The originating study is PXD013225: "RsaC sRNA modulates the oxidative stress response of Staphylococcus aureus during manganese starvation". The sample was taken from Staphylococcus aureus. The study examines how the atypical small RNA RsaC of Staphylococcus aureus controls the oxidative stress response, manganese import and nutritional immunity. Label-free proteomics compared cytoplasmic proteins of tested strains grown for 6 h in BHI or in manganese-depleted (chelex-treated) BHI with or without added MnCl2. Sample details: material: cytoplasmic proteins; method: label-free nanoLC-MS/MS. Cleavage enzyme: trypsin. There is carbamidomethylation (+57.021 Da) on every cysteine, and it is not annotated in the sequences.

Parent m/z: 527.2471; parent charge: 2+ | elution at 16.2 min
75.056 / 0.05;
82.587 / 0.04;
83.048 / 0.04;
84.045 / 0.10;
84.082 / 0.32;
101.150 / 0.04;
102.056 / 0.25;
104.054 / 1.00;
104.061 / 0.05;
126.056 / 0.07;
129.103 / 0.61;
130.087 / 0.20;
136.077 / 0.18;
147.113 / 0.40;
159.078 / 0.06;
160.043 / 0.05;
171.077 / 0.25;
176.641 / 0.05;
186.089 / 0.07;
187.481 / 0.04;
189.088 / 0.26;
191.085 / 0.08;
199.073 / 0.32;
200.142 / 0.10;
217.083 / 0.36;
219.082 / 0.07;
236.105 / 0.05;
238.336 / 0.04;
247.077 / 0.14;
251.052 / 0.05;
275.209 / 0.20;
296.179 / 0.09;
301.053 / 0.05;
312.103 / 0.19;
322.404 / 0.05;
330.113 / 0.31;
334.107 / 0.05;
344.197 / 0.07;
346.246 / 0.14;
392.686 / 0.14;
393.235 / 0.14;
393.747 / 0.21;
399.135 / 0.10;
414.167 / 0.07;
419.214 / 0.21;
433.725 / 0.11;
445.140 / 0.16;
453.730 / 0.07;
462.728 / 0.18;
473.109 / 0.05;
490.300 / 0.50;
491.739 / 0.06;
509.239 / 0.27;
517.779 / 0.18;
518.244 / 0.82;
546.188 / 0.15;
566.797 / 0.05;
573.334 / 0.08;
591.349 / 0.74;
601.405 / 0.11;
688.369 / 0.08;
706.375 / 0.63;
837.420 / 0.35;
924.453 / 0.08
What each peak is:
147.113: y1 +K
275.209: y2 +K
346.246: y3 +A
490.300: y5 +GS
591.349: y6 +T
296.179: y6^2
706.375: y7 +D
837.420: y8 +M
419.214: y8^2
924.453: y9 +S
462.728: y9^2
217.083: b2 +ES
129.103: y1-H2O
130.087: y1-NH3
573.334: y6-H2O
688.369: y7-H2O
199.073: b2-H2O
330.113: b3-H2O
445.140: b4-H2O
546.188: b5-H2O
102.056: a1
189.088: a2
518.244: prec-H2O^2
159.078: TG internal
191.085: SM-CO internal
200.142: AK internal
219.082: SM internal
247.077: MD internal
334.107: SMD internal
344.197: GSAK internal
84.045: E-H2O immonium
84.082: K-NH3 immonium
104.054: M immonium
Likeliest peptide: ESMDTGSAKK - 0.99
Matched intensity: 76%
Bond coverage: 8 of 9
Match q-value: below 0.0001
Observed mass: 1052.480 Da
Residues whose order the peaks leave open: G6-S7